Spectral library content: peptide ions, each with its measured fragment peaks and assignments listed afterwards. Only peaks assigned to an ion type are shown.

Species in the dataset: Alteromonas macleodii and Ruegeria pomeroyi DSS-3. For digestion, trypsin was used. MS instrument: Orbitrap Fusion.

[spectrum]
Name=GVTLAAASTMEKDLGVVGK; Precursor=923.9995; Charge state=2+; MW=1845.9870
m/z|Relative|label
157.097|2898|b2
185.128|1642|int LA
186.123|1896|y2-18
187.144|4338|int TL-28
204.134|7880|y2
215.139|4751|int TL
240.134|7851|b3-18
258.145|9999|b3
303.202|6337|y3
353.218|4084|b4-18
371.229|2286|b4
414.271|1947|a5
424.255|1952|b5-18
442.266|2754|b5
459.296|2812|y5
495.294|1919|b6-18
513.303|4526|b6
566.326|1463|b7-18
572.377|3974|y6
687.407|2370|y7
703.375|2295|y14^2
795.426|1744|y16^2
815.497|1931|y8
845.952|1900|y17^2
944.552|2284|y9
1032.516|2165|b11
1075.594|2489|y10
1176.625|3152|y11
1263.658|7812|y12
1275.621|2027|b13
1334.693|6562|y13
1387.719|1739|y14-18
1388.704|1654|b14
1405.736|6684|y14
1476.764|5444|y15
1544.797|1495|b16
Conf.: near certain

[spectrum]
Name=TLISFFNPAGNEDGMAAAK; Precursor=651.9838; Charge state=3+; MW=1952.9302
m/z|Relative|label
169.097|847|int PA
187.144|9999|a2
200.139|608|y2-18
201.123|840|y2-17
207.113|1312|int SF-28
212.103|375|int NP
215.139|4965|b2
218.150|1659|y2
226.118|449|int PAG
235.107|1188|int SF
262.119|1323|int FN
267.150|584|int FF-28
289.187|1420|y3
295.143|519|int FF
328.222|514|b3
340.161|514|int NPAG
360.224|1722|y4
382.174|484|int SFF
397.244|428|b4-18
409.185|457|int FFN
469.204|410|int PAGNE
491.265|395|y5
496.216|401|int SFFN
544.313|612|b5-18
548.286|2196|y6
562.326|350|b5
566.259|1503|y12^2
584.232|378|int PAGNED
663.311|1715|y7
709.393|334|b6
774.342|347|y8-18
792.356|885|y8
805.428|450|b7-18
823.434|770|b7
906.395|813|y9
946.392|562|y10-17
963.419|4023|y10
1034.457|953|y11
1114.488|477|y12-17
1131.508|2215|y12
1245.552|327|y13
Conf.: near certain